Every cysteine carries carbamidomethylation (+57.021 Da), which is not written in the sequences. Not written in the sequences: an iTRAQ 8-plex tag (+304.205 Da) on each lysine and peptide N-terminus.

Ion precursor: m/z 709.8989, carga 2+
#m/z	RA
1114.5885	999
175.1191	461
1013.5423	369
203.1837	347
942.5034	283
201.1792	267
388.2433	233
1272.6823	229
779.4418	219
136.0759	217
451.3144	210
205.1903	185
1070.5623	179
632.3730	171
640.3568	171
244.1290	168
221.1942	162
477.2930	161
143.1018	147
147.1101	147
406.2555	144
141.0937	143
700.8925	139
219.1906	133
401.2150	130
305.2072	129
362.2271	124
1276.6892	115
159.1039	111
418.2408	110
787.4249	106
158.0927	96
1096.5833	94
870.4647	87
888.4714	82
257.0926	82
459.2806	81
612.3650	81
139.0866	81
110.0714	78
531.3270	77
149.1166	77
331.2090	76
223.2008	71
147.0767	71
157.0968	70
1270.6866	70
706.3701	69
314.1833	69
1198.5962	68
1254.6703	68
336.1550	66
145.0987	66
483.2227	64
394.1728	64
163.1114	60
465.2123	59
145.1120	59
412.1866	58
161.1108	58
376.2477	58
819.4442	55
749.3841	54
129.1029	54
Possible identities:
#1 TAYFTISGVR: very strong, 99%
Modified residues: only the fixed ones
Matched intensity: 40%
Backbone bonds with an ion: 8 of 9
Observed mass: 1417.783 Da
Peak identities:
136.0759 imm Y
158.0927 y1-NH3
175.1191 y1
244.1290 int SGV
314.1833 y3-NH3
331.2090 y3
394.1728 int YFT-H2O
401.2150 y4-NH3
406.2555 b1
412.1866 int YFT
418.2408 y4
477.2930 b2
483.2227 int AYFT
531.3270 y5
612.3650 a3
632.3730 y6
640.3568 b3
700.8925 precursor-H2O 2+
779.4418 y7
787.4249 b4
870.4647 b5-H2O
888.4714 b5
942.5034 y8
1013.5423 y9

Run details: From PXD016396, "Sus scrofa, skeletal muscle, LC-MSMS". Derived from Sus scrofa domesticus. Sample conditions: run type: fraction series; strain: Duroc x Landrace x Large White crossbred; material: longissimus dorsi skeletal muscle; multiplexed diets: control (1.31% lysine), lysine deficiency (0.83% lysine), lysine rescue, pooled reference; fraction: 12. Cleaved with trypsin. Which instrument and fragmentation? Orbitrap Fusion and HCD.